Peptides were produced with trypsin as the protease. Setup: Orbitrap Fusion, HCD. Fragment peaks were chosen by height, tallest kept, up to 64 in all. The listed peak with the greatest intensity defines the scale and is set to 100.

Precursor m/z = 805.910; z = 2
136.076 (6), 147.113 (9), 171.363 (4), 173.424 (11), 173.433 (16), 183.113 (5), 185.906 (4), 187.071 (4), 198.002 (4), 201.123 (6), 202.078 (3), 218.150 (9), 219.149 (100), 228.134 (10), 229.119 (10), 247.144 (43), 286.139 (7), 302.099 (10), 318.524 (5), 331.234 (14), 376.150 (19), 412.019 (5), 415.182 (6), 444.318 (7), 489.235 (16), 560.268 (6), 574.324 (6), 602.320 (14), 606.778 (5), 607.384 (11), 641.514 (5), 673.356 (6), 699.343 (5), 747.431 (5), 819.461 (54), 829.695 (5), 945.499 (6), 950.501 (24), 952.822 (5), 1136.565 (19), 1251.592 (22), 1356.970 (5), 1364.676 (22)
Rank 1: FVLDGEMPDYLLAK
Probability: 99%
Formula: C75H115N15O22S; Share of listed intensity explained: 80%; Bonds covered: 10 of 13; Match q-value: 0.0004; Measured neutral mass: 1609.805 Da; Stretches of unproven order: F1-V2, G5-E6, P8-D9
Ions assigned:
a2	219.15
y7	819.46
b2	247.14
y8	950.50
y11	1251.59
y12	1364.68
internal PDY	376.15
y10	1136.57
internal PDYL	489.24
y3	331.23
internal PDYLL	602.32
y5	607.38
internal LD	229.12
internal DGE	302.10
y1	147.11
y2	218.15
internal LDG	286.14
y4	444.32
internal PDYLLA	673.36
Imm-Y	136.08
internal LDGE	415.18
y2-NH3	201.12
y10-NH3++	560.27
internal GE	187.07